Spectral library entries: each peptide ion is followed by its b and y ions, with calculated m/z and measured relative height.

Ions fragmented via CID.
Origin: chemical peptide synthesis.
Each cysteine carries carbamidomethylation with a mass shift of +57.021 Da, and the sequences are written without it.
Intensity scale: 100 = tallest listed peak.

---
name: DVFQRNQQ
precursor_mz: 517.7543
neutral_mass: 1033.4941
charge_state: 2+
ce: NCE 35
mass_to_charge: [888.432, 820.406, 760.374, 673.338, 646.331, 545.279, 490.230, 460.241, 444.720, 410.707, 389.178, 380.690, 362.171, 337.172, 275.135, 215.103, 147.076]
i: [31.0, 19.0, 10.0, 24.0, 13.0, 20.0, 9.0, 8.0, 11.0, 100.0, 8.0, 2.0, 10.0, 1.0, 3.0, 11.0, 1.0]
label: ["b7", "y6", "b6", "y5", "b5", "y4", "b4", "y7²⁺", "b7²⁺", "y6²⁺", "y3", "b6²⁺", "b3", "y5²⁺", "y2", "b2", "y1"]

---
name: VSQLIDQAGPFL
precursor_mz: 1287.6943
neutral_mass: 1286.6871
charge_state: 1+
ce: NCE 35
mass_to_charge: [1156.600, 1101.594, 1009.531, 973.535, 912.479, 860.451, 855.457, 784.420, 747.367, 656.361, 632.340, 541.334, 504.282, 433.245, 428.250, 376.223]
i: [100.0, 16.0, 3.0, 9.0, 56.0, 8.0, 71.0, 24.0, 14.0, 2.0, 10.0, 9.0, 2.0, 3.0, 2.0, 1.0]
label: ["b11", "y10", "b10", "y9", "b9", "y8", "b8", "b7", "y7", "b6", "y6", "b5", "y5", "y4", "b4", "y3"]

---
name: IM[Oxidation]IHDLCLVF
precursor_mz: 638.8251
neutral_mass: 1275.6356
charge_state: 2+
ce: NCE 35
mass_to_charge: [1163.559, 1111.564, 1016.523, 1012.495, 903.439, 899.411, 739.381, 651.353, 626.297, 582.283, 556.286, 538.269, 511.270, 508.765, 506.751, 452.223, 450.209, 378.239, 374.211, 265.155, 261.127]
i: [1.0, 4.0, 3.0, 21.2, 3.0, 17.2, 9.1, 1.0, 3.0, 10.1, 100.0, 7.1, 3.0, 3.0, 40.4, 3.0, 7.1, 3.0, 1.0, 6.1, 4.0]
label: ["y9", "b9", "y8", "b8", "y7", "b7", "b6", "y5", "b5", "y9²⁺", "b9²⁺", "y4", "b4", "y8²⁺", "b8²⁺", "y7²⁺", "b7²⁺", "y3", "b3", "y2", "b2"]

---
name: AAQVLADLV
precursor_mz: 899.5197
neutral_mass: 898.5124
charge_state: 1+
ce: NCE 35
mass_to_charge: [828.483, 782.441, 757.445, 669.357, 629.387, 554.330, 530.318, 483.293]
i: [3.0, 100.0, 2.0, 15.0, 1.0, 7.0, 2.0, 5.0]
label: ["y8", "b8", "y7", "b7", "y6", "b6", "y5", "b5"]

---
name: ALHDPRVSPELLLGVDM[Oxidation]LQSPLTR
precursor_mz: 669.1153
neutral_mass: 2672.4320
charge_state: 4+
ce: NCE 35
mass_to_charge: [1094.575, 1076.541, 1051.059, 987.030, 973.521, 961.514, 930.488, 899.493, 876.469, 868.139, 856.970, 833.781, 814.478, 799.457, 786.445, 762.403, 749.922, 746.416, 729.903, 721.412, 701.394, 658.356, 620.661, 616.819, 608.328, 588.308, 573.336, 571.649, 551.786, 538.774, 533.307, 500.284, 487.264, 486.303, 481.260, 438.738, 437.214, 407.743, 389.251, 351.201, 322.187, 287.171, 276.167, 263.817, 243.655]
i: [7.0, 5.0, 8.0, 18.0, 2.0, 2.0, 100.0, 1.0, 6.0, 2.0, 35.0, 21.0, 12.0, 56.0, 2.0, 3.0, 49.0, 37.0, 51.0, 48.0, 93.0, 15.0, 67.0, 6.0, 23.0, 3.0, 84.0, 9.0, 4.0, 9.0, 10.0, 4.0, 13.0, 49.0, 7.0, 14.0, 46.0, 3.0, 3.0, 3.0, 2.0, 3.0, 4.0, 1.0, 2.0]
label: ["b20²⁺", "y9", "b19²⁺", "b18²⁺", "b9", "y8", "b17²⁺", "y16²⁺", "b8", "y23³⁺", "b16²⁺", "b23³⁺", "y7", "b15²⁺", "y14²⁺", "b21³⁺", "b14²⁺", "y20³⁺", "y13²⁺", "b13²⁺", "y6", "b18³⁺", "b17³⁺", "y11²⁺", "b11²⁺", "y10²⁺", "y5", "b16³⁺", "b10²⁺", "y9²⁺", "b15³⁺", "b14³⁺", "b9²⁺", "y4", "y8²⁺", "b8²⁺", "b4", "y7²⁺", "y3", "y6²⁺", "b3", "y5²⁺", "y2", "b7³⁺", "y4²⁺"]

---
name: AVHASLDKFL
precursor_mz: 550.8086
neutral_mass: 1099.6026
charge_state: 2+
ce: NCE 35
mass_to_charge: [969.515, 930.504, 822.447, 793.445, 722.408, 694.352, 635.376, 579.325, 522.292, 515.290, 485.261, 466.241, 411.727, 407.265, 379.209, 347.680, 308.172, 290.166, 279.170]
i: [7.0, 4.0, 33.0, 20.0, 17.0, 14.0, 3.0, 4.0, 13.0, 10.0, 100.0, 88.0, 9.0, 4.0, 8.0, 15.0, 16.0, 9.0, 17.0]
label: ["b9", "y8", "b8", "y7", "y6", "b7", "y5", "b6", "y4", "y9²⁺", "b9²⁺", "b5", "b8²⁺", "y3", "b4", "b7²⁺", "b3", "b6²⁺", "y2"]

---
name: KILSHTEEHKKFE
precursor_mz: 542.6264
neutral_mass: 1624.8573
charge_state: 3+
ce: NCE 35
mass_to_charge: [1075.553, 946.463, 938.494, 817.420, 809.452, 749.388, 739.909, 692.846, 688.378, 680.409, 666.375, 636.304, 602.328, 592.788, 579.361, 551.319, 524.259, 473.735, 469.751, 442.302, 423.224, 409.214, 405.229, 344.692, 340.708, 295.129, 242.186]
i: [2.0, 2.0, 3.0, 2.0, 3.0, 100.0, 16.0, 96.0, 5.0, 3.0, 10.0, 9.0, 10.0, 6.0, 3.0, 3.0, 19.0, 2.0, 3.0, 1.0, 4.0, 6.0, 2.0, 7.0, 1.0, 5.0, 1.0]
label: ["b9", "y7", "b8", "y6", "b7", "y12²⁺", "b12²⁺", "y11²⁺", "y5", "b6", "b11²⁺", "y10²⁺", "b10²⁺", "y9²⁺", "b5", "y4", "y8²⁺", "y7²⁺", "b8²⁺", "b4", "y3", "y6²⁺", "b7²⁺", "y5²⁺", "b6²⁺", "y2", "b2"]

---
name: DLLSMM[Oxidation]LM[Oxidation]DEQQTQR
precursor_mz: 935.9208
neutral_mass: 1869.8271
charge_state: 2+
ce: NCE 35
mass_to_charge: [1696.723, 1568.664, 1529.639, 1467.616, 1442.607, 1339.558, 1311.567, 1211.499, 1164.531, 1082.457, 1051.447, 967.430, 904.412, 878.407, 821.865, 820.394, 789.385, 765.323, 721.807, 707.310, 660.342, 656.287, 532.284, 429.234, 404.225, 342.202, 303.178]
i: [9.0, 8.0, 9.0, 19.0, 7.0, 18.0, 11.0, 19.0, 30.0, 13.0, 36.0, 14.0, 100.0, 9.0, 28.0, 17.0, 21.0, 60.0, 13.0, 10.0, 37.0, 4.0, 34.0, 5.0, 31.0, 2.0, 8.0]
label: ["b14", "b13", "y12", "b12", "y11", "b11", "y10", "b10", "y9", "b9", "y8", "b8", "y7", "y14²⁺", "y13²⁺", "b7", "y6", "y12²⁺", "y11²⁺", "b6", "y5", "y10²⁺", "y4", "b4", "y3", "b3", "y2"]

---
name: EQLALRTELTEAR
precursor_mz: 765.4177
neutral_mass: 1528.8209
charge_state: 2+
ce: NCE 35
mass_to_charge: [1355.717, 1284.679, 1155.637, 1088.606, 1054.589, 941.505, 819.421, 812.462, 718.373, 711.415, 700.896, 636.867, 589.330, 580.325, 555.314, 544.807, 527.798, 488.265, 476.246, 442.230, 375.199, 371.193, 258.108, 246.156]
i: [16.1, 82.8, 11.8, 1.1, 8.6, 31.2, 29.0, 4.3, 8.6, 8.6, 100.0, 6.5, 31.2, 4.3, 1.1, 2.1, 1.1, 2.1, 4.3, 4.3, 2.1, 2.1, 3.2, 37.6]
label: ["b12", "b11", "b10", "y9", "b9", "b8", "y7", "b7", "y6", "b6", "y12²⁺", "y11²⁺", "y5", "y10²⁺", "b5", "y9²⁺", "b9²⁺", "y8²⁺", "y4", "b4", "y3", "b3", "b2", "y2"]

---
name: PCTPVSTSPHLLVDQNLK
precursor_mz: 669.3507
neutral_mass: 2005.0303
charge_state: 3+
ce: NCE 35
mass_to_charge: [1263.706, 1177.567, 1176.674, 1079.621, 954.996, 942.562, 930.470, 874.981, 873.928, 830.371, 829.478, 824.457, 816.906, 775.930, 752.877, 743.339, 726.396, 716.394, 695.363, 682.880, 645.829, 642.292, 632.356, 617.325, 589.287, 588.840, 555.260, 540.314, 532.745, 502.298, 359.138, 260.197, 258.091]
i: [1.0, 4.0, 7.0, 2.0, 17.0, 10.0, 3.0, 81.0, 5.0, 9.0, 20.0, 100.0, 3.0, 8.0, 13.0, 2.0, 17.0, 14.0, 3.0, 2.0, 3.0, 1.0, 3.0, 8.0, 18.0, 7.0, 4.0, 3.0, 10.0, 12.0, 12.0, 1.0, 13.0]
label: ["y11", "b11", "y10", "y9", "y17²⁺", "y8", "b17²⁺", "y16²⁺", "b16²⁺", "b8", "y7", "y15²⁺", "b15²⁺", "y14²⁺", "b14²⁺", "b7", "y13²⁺", "y6", "b13²⁺", "y12²⁺", "b12²⁺", "b6", "y11²⁺", "y5", "b11²⁺", "y10²⁺", "b5", "y9²⁺", "b10²⁺", "y4", "b3", "y2", "b2"]

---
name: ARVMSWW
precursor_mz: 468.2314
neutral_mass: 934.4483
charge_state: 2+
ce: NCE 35
mass_to_charge: [731.366, 708.317, 609.249, 545.286, 478.208, 458.254, 391.176, 366.187, 327.214, 228.146, 205.097]
i: [100.0, 6.0, 2.0, 13.0, 7.0, 26.0, 11.0, 3.0, 3.0, 3.0, 42.0]
label: ["b6", "y5", "y4", "b5", "y3", "b4", "y2", "b6²⁺", "b3", "b2", "y1"]

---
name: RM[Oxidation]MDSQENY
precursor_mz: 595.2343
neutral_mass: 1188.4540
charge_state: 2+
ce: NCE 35
mass_to_charge: [1008.387, 894.344, 886.325, 765.302, 755.284, 640.257, 637.243, 553.225, 550.211, 504.697, 447.676, 435.184, 425.167, 304.144, 296.124, 182.081]
i: [20.0, 58.4, 1.5, 35.4, 4.6, 3.1, 9.2, 6.2, 10.8, 100.0, 18.5, 6.2, 9.2, 3.1, 21.5, 6.2]
label: ["b8", "b7", "y7", "b6", "y6", "y5", "b5", "y4", "b4", "b8²⁺", "b7²⁺", "b3", "y3", "b2", "y2", "y1"]

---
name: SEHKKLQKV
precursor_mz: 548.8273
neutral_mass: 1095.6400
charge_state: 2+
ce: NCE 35
mass_to_charge: [880.573, 851.473, 743.514, 723.415, 615.419, 610.331, 505.311, 490.288, 487.324, 482.236, 440.790, 426.240, 374.240, 372.261, 354.141, 246.181]
i: [6.0, 16.0, 15.0, 7.0, 12.0, 4.0, 4.0, 91.0, 6.0, 20.0, 100.0, 3.0, 2.0, 1.0, 15.0, 9.0]
label: ["y7", "b7", "y6", "b6", "y5", "b5", "y8²⁺", "b8²⁺", "y4", "b4", "y7²⁺", "b7²⁺", "y3", "y6²⁺", "b3", "y2"]

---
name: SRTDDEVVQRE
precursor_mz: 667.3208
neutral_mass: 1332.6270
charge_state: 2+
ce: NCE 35
mass_to_charge: [1090.501, 1030.480, 989.453, 902.421, 874.427, 803.353, 759.400, 704.285, 630.357, 623.805, 593.794, 575.242, 531.289, 495.230, 460.215, 432.220, 345.188, 304.162, 244.140]
i: [14.0, 8.0, 5.0, 18.0, 50.0, 14.0, 100.0, 13.0, 26.0, 3.0, 46.0, 84.0, 13.0, 1.0, 38.0, 5.0, 2.0, 4.0, 3.0]
label: ["y9", "b9", "y8", "b8", "y7", "b7", "y6", "b6", "y5", "y10²⁺", "b10²⁺", "b5", "y4", "y8²⁺", "b4", "y3", "b3", "y2", "b2"]